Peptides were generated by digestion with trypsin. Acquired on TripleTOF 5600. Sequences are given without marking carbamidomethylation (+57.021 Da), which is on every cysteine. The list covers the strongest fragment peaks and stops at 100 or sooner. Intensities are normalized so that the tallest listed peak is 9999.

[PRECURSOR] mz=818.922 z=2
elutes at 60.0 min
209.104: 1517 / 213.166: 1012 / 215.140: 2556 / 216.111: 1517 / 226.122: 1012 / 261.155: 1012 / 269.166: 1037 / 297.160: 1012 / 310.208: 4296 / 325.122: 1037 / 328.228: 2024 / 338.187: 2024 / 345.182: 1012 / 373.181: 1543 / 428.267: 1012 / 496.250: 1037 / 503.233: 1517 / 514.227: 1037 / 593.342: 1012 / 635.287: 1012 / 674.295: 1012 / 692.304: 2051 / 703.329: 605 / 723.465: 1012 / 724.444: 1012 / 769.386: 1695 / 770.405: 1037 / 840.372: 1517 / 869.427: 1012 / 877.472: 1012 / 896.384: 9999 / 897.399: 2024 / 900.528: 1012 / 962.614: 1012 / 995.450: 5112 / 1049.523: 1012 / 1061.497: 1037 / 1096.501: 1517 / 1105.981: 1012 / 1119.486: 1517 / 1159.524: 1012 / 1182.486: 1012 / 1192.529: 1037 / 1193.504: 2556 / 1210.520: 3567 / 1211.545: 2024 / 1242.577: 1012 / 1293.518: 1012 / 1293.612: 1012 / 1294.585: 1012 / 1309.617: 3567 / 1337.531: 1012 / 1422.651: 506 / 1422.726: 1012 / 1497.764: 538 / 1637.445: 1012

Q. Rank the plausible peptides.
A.
* LTIVNTVGFGDQMNK (high)

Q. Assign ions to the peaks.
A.
215.140 b2
261.155 y2
310.208 b3-H2O
328.228 b3
503.233 y4-NH3
635.287 y5
674.295 y6-H2O
692.304 y6
703.329 y13-NH3²⁺
896.384 y8
995.450 y9
1096.501 y10
1192.529 y11-H2O
1193.504 y11-NH3
1309.617 y12
1422.726 y13

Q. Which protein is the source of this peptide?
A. Septin-type G domain-containing protein (LOC110527515, A0A8C7RGL4), residues 352 to 366 (not unique: other genes encoding it, 11).

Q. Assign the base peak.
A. The ion at m/z 896.384 is y8, corresponding to the last 8 residues (GFGDQMNK), charge 1+.

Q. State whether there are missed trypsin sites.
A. None.